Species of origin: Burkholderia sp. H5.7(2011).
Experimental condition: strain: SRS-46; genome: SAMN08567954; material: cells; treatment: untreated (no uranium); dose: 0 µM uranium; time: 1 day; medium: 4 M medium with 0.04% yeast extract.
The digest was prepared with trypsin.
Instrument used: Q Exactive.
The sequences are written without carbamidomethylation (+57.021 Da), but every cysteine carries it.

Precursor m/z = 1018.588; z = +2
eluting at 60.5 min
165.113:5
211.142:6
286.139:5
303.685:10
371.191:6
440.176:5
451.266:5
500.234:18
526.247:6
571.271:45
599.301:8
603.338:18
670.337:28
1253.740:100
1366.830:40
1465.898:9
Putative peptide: ADIEAAVLPLLDLVGLSAQK
Match confidence: 0.90
Explained intensity: 86%; Bond coverage: 5 of 19
Fragment assignments: {"211.14": "internal LP", "371.19": "internal EAAV", "500.23": "b5", "571.27": "b6", "603.34": "y6", "670.34": "b7", "1253.74": "y12", "1366.83": "y13", "1465.90": "y14"}